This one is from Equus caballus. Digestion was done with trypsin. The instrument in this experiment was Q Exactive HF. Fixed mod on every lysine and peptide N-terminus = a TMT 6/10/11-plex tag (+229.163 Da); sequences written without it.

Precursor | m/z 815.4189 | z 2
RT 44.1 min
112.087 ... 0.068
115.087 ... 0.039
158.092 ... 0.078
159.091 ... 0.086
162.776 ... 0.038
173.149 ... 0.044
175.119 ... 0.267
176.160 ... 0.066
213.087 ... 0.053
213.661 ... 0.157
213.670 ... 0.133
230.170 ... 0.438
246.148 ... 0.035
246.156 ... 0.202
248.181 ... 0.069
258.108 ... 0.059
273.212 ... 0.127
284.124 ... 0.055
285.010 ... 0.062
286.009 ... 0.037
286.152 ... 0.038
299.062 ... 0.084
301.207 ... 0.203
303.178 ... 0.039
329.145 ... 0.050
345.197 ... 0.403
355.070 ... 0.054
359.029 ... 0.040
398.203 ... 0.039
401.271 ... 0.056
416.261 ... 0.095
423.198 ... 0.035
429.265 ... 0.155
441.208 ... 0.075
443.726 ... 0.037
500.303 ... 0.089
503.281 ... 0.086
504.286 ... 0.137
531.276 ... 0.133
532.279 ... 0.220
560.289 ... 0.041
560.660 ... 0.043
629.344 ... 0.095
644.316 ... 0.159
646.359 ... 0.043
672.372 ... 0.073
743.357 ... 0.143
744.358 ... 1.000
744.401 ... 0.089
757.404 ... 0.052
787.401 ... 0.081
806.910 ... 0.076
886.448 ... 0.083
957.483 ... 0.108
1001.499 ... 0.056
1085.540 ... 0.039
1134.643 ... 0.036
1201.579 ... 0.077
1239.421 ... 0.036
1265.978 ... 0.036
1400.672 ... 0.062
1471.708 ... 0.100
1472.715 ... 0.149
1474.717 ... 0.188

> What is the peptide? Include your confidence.
AQAEQEAQELQR
Posterior probability: 0.99

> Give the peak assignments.
m/z 112.087: imm(R-NH3)
m/z 158.092: y1-NH3
m/z 175.119: y1
m/z 230.170: cleaved tag
m/z 273.212: a1
m/z 286.152: y2-NH3
m/z 301.207: b1
m/z 303.178: y2
m/z 329.145: int(QAE)
m/z 401.271: a2
m/z 416.261: y3
m/z 429.265: b2
m/z 500.303: b3
m/z 629.344: b4
m/z 744.401: y6
m/z 757.404: b5
m/z 806.910: precursor-NH3^2
m/z 886.448: b6
m/z 957.483: b7
m/z 1001.499: y8
m/z 1085.540: b8
m/z 1201.579: y10